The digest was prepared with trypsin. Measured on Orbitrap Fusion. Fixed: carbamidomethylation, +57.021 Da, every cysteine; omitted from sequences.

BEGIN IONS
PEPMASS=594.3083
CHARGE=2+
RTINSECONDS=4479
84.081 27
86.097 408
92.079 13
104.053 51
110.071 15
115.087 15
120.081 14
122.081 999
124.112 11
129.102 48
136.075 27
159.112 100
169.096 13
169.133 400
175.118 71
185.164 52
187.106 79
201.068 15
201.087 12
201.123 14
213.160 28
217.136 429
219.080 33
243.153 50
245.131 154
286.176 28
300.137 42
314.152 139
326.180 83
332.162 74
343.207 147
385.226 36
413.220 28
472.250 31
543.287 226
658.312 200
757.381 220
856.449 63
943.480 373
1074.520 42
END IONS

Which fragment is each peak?
175.118	y1
343.207	y3
472.250	y4
543.287	y5
658.312	y6
757.381	y7
856.449	y8
943.480	y9
1074.520	y10
245.131	b2
332.162	b3
326.180	y3-NH3
314.152	b3-H2O
413.220	b4-H2O
217.136	a2
159.112	int(SV-CO)
169.096	int(PA)
187.106	int(SV)
201.068	int(MS-H2O)
201.087	int(AE)
219.080	int(MS)
286.176	int(SVV)
86.097	imm. L/I
104.053	imm. M

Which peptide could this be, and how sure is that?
{"IMSVVDAEPAR": "99%"}

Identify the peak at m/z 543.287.
m/z 543.287 = y5; the last 5 residues (AEPAR), charge 1+.